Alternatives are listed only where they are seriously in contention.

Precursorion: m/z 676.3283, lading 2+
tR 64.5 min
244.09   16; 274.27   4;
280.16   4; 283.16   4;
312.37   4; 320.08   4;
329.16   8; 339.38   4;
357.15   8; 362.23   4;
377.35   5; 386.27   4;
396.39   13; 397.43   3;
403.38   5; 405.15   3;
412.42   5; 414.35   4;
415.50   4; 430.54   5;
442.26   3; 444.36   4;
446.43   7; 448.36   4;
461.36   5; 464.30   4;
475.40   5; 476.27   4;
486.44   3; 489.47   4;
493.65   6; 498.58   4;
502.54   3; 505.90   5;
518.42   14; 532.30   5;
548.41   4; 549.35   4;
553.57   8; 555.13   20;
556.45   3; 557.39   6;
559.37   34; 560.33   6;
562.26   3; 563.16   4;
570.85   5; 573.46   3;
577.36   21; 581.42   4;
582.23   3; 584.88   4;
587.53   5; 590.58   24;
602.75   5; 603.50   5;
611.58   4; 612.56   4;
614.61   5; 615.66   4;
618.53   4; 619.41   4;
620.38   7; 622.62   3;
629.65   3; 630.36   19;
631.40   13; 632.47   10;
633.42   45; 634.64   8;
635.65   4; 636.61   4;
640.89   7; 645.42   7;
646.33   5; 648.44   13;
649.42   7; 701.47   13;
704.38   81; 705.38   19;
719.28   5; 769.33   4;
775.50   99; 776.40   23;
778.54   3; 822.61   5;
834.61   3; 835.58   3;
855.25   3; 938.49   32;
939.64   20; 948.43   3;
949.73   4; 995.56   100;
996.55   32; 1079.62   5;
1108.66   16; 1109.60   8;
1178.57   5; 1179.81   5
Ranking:
- TAALGYAADDEVR | 99%
Molecular formula: C57H90N16O22; Calculated monoisotopic mass: 1350.6416 Da; Error: +0.4 ppm; Bond coverage: 10 of 12; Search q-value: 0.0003; Protein: Uncharacterized protein (CFC21_004959, A0A9R1D8L9); Observed mass: 1350.642 Da; Order taken from the database: T1-A2, V12-R13
Peak identities: 244.09 b3, 274.27 y2, 339.38 b4-H2O, 396.39 b5-H2O, 397.43 b5-H2O 13C, 403.38 y3, 414.35 b5, 518.42 y4, 555.13 y10^2, 559.37 b6-H2O, 560.33 b6-H2O 13C, 577.36 b6, 590.58 y11^2, 630.36 b7-H2O, 633.42 y5, 648.44 b7, 649.42 b7 13C, 701.47 b8-H2O, 704.38 y6, 705.38 y6 13C, 775.50 y7, 776.40 y7 13C, 834.61 b9, 938.49 y8, 939.64 y8 13C, 995.56 y9, 996.55 y9 13C, 1108.66 y10, 1109.60 y10 13C

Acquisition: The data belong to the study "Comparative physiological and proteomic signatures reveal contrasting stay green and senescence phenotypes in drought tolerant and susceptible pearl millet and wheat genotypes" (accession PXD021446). Species listed for the study: Triticum aestivum and [Pennisetum] glaucum subsp. monodii. Cleavage enzyme: trypsin. Spectra were recorded on LTQ Orbitrap Elite using CID fragmentation. MS2 resolution: low (0.5 m/z tolerance).